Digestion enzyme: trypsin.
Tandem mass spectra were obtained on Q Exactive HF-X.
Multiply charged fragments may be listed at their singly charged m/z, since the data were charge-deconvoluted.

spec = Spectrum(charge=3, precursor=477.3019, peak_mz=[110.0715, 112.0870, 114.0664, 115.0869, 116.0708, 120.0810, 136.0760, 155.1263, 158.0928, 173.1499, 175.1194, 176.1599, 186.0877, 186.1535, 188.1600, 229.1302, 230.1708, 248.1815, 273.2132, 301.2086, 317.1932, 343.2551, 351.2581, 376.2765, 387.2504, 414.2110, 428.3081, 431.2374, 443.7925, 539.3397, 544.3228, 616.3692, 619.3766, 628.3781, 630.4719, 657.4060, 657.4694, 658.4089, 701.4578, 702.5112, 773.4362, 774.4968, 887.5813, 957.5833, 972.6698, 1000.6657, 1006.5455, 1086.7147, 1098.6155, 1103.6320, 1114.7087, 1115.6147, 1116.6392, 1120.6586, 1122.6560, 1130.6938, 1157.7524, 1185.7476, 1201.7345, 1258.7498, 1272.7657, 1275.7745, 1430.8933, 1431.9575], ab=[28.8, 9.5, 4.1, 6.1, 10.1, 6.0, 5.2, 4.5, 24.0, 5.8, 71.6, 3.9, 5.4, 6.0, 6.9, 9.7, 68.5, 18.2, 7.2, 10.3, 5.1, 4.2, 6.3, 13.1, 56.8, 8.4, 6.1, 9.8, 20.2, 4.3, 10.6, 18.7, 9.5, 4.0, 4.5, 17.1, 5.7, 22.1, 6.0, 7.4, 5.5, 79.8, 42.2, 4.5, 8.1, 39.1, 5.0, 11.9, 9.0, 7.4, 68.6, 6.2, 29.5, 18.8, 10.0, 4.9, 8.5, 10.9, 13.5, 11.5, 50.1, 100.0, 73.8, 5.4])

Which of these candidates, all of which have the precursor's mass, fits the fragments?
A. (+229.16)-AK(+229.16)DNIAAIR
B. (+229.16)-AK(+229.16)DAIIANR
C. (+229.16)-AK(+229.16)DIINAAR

Candidate C: (+229.16)-AK(+229.16)DIINAAR. How many b and y ions match? 4 for A, 4 for B and 8 for C.

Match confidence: confident, 99%
Peak annotations:
112.09,imm(R-NH3)
158.09,y1-NH3
175.12,y1
229.13,y2-NH3
230.17,cleaved tag
273.21,a1
301.21,b1
317.19,y3
387.25,b3(2+)
414.21,y4-NH3
431.24,y4
443.79,b4(2+)
544.32,y5
630.47,a2
657.41,y6